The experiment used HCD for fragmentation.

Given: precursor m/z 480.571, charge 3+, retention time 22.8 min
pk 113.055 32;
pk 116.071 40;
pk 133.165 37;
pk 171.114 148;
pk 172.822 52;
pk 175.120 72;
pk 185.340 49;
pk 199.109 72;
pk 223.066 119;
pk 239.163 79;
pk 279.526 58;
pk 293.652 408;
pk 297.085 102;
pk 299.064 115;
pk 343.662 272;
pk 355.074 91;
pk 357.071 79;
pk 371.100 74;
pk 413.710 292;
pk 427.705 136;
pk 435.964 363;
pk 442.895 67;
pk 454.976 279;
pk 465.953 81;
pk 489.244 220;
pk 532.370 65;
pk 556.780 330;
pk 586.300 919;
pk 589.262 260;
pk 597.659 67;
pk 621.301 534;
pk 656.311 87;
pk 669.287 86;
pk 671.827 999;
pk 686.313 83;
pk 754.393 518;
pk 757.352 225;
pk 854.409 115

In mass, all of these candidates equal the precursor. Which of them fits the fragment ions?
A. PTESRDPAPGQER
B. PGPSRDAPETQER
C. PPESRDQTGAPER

Answer: A
Series b and y, matched ions: 13 for A, 2 for B and 2 for C.

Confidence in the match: very high
Fragment assignments: 175.120 (y1); 489.244 (y4); 586.300 (y5); 293.652 (y5++); 754.393 (y7); 556.780 (y10++); 621.301 (y11++); 671.827 (y12++); 199.109 (b2); 686.313 (b6); 343.662 (b6++); 854.409 (b8); 427.705 (b8++); 669.287 (b6-NH3); 171.114 (a2)